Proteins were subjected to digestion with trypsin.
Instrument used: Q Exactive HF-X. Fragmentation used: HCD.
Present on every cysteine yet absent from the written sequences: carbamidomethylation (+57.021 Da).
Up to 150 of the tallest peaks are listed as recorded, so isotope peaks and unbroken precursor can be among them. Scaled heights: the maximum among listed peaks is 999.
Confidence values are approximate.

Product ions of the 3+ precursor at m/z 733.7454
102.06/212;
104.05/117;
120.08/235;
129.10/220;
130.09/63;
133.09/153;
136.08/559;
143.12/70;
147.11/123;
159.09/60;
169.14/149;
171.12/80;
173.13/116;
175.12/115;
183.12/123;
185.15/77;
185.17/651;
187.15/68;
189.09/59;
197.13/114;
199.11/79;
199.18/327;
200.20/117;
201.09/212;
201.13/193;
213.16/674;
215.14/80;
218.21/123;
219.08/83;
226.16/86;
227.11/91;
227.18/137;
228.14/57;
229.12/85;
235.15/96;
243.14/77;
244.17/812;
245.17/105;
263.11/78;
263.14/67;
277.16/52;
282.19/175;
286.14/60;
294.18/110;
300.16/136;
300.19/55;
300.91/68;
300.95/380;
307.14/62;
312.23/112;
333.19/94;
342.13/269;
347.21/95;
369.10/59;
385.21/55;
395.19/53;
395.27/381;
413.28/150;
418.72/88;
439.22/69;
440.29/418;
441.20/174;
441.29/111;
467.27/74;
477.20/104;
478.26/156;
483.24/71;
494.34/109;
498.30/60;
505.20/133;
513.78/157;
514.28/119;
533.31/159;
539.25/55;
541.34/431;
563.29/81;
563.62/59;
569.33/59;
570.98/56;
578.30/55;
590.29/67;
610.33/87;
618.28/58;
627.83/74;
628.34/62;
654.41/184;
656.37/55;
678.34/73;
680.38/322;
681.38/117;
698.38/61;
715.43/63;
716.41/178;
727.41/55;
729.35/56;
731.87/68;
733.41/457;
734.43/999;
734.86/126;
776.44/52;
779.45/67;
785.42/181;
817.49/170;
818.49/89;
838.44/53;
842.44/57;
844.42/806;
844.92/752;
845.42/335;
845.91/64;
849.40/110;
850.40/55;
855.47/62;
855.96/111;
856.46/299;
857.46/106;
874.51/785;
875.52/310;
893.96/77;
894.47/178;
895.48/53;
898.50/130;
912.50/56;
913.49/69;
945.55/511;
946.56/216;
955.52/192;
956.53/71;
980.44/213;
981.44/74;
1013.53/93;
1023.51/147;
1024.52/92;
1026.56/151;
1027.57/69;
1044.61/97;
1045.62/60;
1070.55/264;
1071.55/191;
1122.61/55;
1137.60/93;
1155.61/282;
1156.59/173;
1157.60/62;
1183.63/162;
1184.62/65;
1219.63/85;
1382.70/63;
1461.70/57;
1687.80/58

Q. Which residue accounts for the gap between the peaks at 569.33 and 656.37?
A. The residue matching the gap of 87.04 is serine (S), residue mass 87.03.

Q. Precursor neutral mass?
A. Using (m/z − 1.00728) × 3, the mass is 2198.214 Da.

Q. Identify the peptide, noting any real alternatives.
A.
- LIGDVASAEVAEVAGYLTPVPK - very high

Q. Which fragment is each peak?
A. 102.06 -> Imm-E | 129.10 -> y1-H2O | 130.09 -> y1-NH3 | 136.08 -> Imm-Y | 147.11 -> y1 | 199.18 -> a2 | 226.16 -> y2-H2O | 227.18 -> b2 | 228.14 -> int. VAG | 244.17 -> y2 | 245.17 -> y2 M+1 | 286.14 -> int. IGD | 294.18 -> int. PVP | 300.16 -> int. AEV | 385.21 -> int. IGDV | 440.29 -> y4 | 441.29 -> y4 M+1 | 498.30 -> b5 | 541.34 -> y5 | 569.33 -> b6 | 656.37 -> b7 | 727.41 -> b8 | 817.49 -> y7 | 818.49 -> y7 M+1 | 838.44 -> b9-H2O | 856.46 -> b9 | 857.46 -> b9 M+1 | 874.51 -> y8 | 875.52 -> y8 M+1 | 945.55 -> y9 | 946.56 -> y9 M+1 | 955.52 -> b10 | 956.53 -> b10 M+1 | 1026.56 -> b11 | 1027.57 -> b11 M+1 | 1044.61 -> y10 | 1045.62 -> y10 M+1 | 1137.60 -> b12-H2O | 1155.61 -> b12

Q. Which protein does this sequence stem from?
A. Bifunctional protein FolD (folD, A0AAW9JXU3, Carnobacterium maltaromaticum), residues 234 to 255.

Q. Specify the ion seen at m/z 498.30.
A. The ion at m/z 498.30 is b5, corresponding to the first 5 residues (LIGDV), charge 1+.